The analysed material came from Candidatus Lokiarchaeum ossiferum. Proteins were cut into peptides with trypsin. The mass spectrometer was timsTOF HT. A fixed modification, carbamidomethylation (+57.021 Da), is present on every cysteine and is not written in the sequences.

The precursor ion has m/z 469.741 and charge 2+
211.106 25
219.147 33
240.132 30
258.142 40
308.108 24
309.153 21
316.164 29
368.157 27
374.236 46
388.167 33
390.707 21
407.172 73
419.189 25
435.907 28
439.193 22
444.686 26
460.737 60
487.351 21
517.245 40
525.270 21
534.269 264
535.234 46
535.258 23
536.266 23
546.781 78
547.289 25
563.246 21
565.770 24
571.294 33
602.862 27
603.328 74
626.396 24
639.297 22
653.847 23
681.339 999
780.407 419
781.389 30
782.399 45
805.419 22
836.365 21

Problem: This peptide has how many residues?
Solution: The peptide has 8 residues.

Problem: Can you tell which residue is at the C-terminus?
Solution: Lysine, written K.

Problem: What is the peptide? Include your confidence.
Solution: GTVFCVQK
Probability correct: 98%

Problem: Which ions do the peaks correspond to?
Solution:
- y5+, 681.339
- y6+, 780.407
- y4+, 534.269
- int(VFC), 407.172
- parent-H2O++, 460.737
- y3+, 374.236
- int(FCVQ), 535.234
- y4-NH3+, 517.245
- b3+, 258.142
- int(CVQ), 388.167
- b3-H2O+, 240.132
- int(FC), 308.108
- y6++, 390.707